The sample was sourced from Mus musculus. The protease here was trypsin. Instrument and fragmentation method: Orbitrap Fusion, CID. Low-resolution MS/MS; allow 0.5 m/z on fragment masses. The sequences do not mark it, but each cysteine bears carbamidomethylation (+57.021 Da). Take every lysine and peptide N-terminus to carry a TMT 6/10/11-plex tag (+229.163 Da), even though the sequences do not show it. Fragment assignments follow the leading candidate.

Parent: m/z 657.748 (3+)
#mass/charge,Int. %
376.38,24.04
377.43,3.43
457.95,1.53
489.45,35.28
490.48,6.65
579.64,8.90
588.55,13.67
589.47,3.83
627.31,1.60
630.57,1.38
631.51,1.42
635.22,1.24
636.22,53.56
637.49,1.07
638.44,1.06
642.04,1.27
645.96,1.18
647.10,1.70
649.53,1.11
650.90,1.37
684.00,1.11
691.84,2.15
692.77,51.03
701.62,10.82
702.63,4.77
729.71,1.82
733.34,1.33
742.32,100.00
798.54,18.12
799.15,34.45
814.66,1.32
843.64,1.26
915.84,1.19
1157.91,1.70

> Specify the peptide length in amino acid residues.
14 residues in total.

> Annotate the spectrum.
y1 +K at 376.38, y2 +I at 489.45, y3 +V at 588.55, y4 +L at 701.62, b9²⁺ at 579.64, b10²⁺ +I at 636.22, b11²⁺ +L at 692.77, b12²⁺ +V at 742.32, b13²⁺ +I at 798.54, y1 13C at 377.43, y2 13C at 490.48, y3 13C at 589.47, y4 13C at 702.63

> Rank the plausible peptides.
LSTVVNADQILVIK (almost certain)

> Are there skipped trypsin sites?
No, none.

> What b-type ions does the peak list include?
b9, b10, b11, b12 and b13.

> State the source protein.
ATP-binding cassette sub-family B member 6 (Abcb6, Q9DC29), residues 785 to 798.